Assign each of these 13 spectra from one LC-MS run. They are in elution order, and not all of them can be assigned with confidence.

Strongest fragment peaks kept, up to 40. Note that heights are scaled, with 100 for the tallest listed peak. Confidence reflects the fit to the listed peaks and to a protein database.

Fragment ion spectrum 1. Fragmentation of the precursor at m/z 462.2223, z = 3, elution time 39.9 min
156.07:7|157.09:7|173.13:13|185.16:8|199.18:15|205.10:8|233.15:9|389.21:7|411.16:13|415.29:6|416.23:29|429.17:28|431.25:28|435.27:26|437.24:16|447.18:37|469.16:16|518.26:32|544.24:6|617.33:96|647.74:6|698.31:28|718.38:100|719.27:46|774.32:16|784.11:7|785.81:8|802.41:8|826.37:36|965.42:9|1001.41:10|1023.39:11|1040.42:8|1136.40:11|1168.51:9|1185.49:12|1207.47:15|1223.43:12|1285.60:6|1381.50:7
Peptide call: VEIHELGDEESK
How sure: low, 60%
Peak labels: 1285.60 is y11

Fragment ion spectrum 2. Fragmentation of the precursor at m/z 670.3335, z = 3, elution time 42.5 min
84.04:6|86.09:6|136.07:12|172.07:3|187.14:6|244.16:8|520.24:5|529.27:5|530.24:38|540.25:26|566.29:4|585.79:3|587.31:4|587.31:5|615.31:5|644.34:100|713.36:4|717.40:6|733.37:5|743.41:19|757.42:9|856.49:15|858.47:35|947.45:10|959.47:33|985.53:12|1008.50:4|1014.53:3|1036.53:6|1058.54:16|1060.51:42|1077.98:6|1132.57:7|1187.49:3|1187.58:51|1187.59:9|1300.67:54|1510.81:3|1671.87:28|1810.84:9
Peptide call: KHGDTHDQGTYVVIEGPR
How sure: low, 60%
Peak labels: 530.24 is b10-H2O++

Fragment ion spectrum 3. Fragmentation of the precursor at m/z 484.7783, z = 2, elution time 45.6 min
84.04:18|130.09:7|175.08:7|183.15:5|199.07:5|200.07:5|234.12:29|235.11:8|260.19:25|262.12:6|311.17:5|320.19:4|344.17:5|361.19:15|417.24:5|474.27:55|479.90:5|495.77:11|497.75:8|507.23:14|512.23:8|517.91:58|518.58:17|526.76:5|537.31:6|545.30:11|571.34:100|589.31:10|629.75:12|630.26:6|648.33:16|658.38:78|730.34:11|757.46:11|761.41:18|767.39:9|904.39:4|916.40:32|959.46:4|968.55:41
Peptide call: NPVLQEIR
How sure: high, 99%
Mass error: -3.1 ppm | Intensity explained: 22% | From protein: Nucleoside-triphosphatase CPM_1188 (CPM_1188, A0A1N5V2H7)
Peak labels: 311.17 is b3, 417.24 is y3, 545.30 is y4, 658.38 is y5, 757.46 is y6, 968.55 is precursor

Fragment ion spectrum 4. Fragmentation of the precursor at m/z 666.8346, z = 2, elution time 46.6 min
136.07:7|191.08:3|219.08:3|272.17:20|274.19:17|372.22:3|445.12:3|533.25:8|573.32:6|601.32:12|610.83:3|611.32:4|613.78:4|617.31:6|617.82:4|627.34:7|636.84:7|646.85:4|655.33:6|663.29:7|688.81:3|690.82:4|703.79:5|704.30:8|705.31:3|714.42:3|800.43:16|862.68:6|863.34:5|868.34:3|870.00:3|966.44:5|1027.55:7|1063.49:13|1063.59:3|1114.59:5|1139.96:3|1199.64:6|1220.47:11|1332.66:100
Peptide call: M[+15.9949]ASNLSIPNDVR
How sure: fairly high, 90%
Mass error: +3.2 ppm | Intensity explained: 43% | From protein: Transcription initiation factor IIB (tfb, A0A1N5UAZ4)
Peak labels: 191.08 is a2, 219.08 is b2, 274.19 is y2, 800.43 is y7, 1027.55 is y9, 1114.59 is y10, 1332.66 is precursor

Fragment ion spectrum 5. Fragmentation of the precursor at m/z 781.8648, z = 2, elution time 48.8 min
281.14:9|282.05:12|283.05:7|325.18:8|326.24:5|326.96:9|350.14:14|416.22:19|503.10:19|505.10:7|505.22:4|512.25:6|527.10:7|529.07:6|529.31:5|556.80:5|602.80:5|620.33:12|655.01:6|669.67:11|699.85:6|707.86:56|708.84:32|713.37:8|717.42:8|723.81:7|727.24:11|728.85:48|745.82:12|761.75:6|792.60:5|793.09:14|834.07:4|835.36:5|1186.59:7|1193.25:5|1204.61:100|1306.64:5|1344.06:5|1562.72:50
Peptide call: ENDSDC[+57.0215]VTIIPGSR
How sure: low, 60%
Peak labels: 416.22 is y4, 529.31 is y5, 602.80 is y11++, 1186.59 is y11-H2O, 1204.61 is y11, 1562.72 is precursor

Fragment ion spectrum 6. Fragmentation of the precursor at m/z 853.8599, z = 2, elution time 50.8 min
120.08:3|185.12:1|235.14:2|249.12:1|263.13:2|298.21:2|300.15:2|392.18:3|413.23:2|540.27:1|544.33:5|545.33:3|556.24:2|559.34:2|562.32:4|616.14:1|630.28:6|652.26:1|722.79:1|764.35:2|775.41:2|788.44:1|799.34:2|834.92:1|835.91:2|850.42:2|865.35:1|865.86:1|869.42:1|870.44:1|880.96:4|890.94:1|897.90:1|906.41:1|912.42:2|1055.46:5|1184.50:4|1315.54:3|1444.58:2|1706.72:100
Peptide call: VYEMEFSEDEETAK
How sure: fairly high, 90%
Mass error: +1.4 ppm | Intensity explained: 67% | From protein: Phosphoribosylformylglycinamidine synthase subunit PurS (CPM_1184, A0A1N5V158)
Peak labels: 235.14 is a2, 263.13 is b2, 392.18 is b3, 652.26 is b5, 722.79 is y12++, 799.34 is b6, 1055.46 is y9, 1184.50 is y10, 1315.54 is y11, 1444.58 is y12, 1706.72 is precursor

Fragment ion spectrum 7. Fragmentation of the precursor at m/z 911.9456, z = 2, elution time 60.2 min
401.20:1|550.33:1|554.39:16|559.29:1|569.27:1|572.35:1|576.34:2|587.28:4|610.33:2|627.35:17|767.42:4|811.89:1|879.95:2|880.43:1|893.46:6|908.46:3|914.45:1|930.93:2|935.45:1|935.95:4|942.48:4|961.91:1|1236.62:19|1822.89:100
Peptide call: IADTWPYSINTEDAVK
How sure: low, 60%
Peak labels: 401.20 is b4, 559.29 is a5, 569.27 is b5-H2O, 587.28 is b5, 1236.62 is y11, 1822.89 is precursor

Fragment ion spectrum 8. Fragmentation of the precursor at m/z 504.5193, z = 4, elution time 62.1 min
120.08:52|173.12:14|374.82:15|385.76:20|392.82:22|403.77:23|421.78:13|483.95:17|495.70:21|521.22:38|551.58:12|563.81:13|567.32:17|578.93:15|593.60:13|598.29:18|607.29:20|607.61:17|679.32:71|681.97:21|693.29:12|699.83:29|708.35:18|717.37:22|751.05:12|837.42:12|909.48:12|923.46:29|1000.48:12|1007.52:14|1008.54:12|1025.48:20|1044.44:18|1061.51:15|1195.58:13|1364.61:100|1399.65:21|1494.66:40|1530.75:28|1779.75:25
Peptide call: KFEVGEFVAVNIDPSVHK
How sure: low, 60%
Peak labels: 120.08 is immonium F, 567.32 is y5, 837.42 is b7, 909.48 is y8, 1007.52 is b9

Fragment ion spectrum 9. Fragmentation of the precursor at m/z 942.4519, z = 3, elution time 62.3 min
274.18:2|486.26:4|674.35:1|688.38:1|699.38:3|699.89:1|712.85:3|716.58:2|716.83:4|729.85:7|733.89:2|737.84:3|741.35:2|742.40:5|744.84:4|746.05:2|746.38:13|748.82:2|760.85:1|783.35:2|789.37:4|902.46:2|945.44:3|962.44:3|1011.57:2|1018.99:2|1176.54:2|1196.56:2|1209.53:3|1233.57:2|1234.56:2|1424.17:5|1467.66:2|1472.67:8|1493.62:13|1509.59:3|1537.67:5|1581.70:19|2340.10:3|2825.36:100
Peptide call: NFDVESGKPSVVVSFGNC[+57.0215]IDSTPDVR
How sure: fairly high, 90%
Mass error: +0.0 ppm | Intensity explained: 52% | From protein: Uncharacterized protein (CPM_0552, A0A1N5THJ7)
Peak labels: 274.18 is y2, 486.26 is y4, 674.35 is y6, 789.37 is y7, 902.46 is y8, 962.44 is b18++, 1018.99 is b19++, 1176.54 is y10, 1233.57 is y11, 1234.56 is y11 iso1, 1467.66 is y13, 2340.10 is b22, 2825.36 is precursor

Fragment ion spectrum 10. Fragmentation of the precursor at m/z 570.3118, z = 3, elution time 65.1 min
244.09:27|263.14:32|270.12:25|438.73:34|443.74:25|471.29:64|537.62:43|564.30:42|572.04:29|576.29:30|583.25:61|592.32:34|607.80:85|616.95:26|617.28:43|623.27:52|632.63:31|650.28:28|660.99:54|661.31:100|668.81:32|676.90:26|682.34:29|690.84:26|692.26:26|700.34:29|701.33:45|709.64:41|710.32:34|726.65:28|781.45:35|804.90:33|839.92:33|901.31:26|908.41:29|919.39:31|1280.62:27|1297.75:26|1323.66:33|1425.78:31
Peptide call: VSPESLDILFHPQVK
How sure: low, 60%
Peak labels: 471.29 is y4, 710.32 is b7-H2O, 1425.78 is y12

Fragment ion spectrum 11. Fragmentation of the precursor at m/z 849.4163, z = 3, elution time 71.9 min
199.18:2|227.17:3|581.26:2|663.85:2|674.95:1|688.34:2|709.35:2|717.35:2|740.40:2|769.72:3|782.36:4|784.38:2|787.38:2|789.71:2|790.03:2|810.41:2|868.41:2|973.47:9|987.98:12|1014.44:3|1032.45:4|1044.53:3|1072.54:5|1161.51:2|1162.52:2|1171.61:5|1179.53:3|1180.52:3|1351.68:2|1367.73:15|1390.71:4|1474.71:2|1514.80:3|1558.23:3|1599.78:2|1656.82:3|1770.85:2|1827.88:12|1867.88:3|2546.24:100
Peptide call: GHMFSEELTFPVVVNDDINNIR
How sure: low, 60%
Peak labels: 581.26 is b10-H2O++, 787.38 is b14++, 973.47 is y8, 1014.44 is b9-H2O, 1032.45 is b9, 1072.54 is y9, 1161.51 is b10-H2O, 1162.52 is b10-H2O iso1, 1171.61 is y10, 1179.53 is b10, 1367.73 is y12, 1474.71 is b13, 1514.80 is y13, 2546.24 is precursor

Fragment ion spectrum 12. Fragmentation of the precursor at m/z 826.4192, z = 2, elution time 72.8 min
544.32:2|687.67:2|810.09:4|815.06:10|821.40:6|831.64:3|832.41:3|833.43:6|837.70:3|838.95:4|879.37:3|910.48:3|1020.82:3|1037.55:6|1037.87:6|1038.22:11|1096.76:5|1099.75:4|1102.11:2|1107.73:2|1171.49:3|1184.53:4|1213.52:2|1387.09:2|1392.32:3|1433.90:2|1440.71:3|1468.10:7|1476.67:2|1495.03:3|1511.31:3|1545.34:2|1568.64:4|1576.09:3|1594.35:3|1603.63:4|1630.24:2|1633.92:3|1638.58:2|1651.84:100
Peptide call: GIGYTVNDVLQMVDK
How sure: low, 60%
Peak labels: 1651.84 is precursor

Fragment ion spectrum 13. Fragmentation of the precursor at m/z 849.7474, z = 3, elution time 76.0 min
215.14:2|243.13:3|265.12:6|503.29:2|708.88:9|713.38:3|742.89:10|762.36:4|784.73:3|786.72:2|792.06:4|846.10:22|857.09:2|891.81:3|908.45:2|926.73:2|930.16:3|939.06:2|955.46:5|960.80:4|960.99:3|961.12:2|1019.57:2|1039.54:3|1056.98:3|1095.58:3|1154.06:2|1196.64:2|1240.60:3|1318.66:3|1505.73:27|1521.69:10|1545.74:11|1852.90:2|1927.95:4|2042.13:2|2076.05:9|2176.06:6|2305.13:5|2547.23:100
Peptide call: LEETFNYDGSLLHEIYFESLK
How sure: low, 60%
Peak labels: 215.14 is a2, 243.13 is b2, 955.46 is y16-H2O++, 1927.95 is y16, 2176.06 is y18, 2305.13 is y19, 2547.23 is precursor

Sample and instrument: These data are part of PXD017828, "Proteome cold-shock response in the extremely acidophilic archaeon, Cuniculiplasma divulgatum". Derived from Cuniculiplasma divulgatum. Cleavage enzyme: trypsin.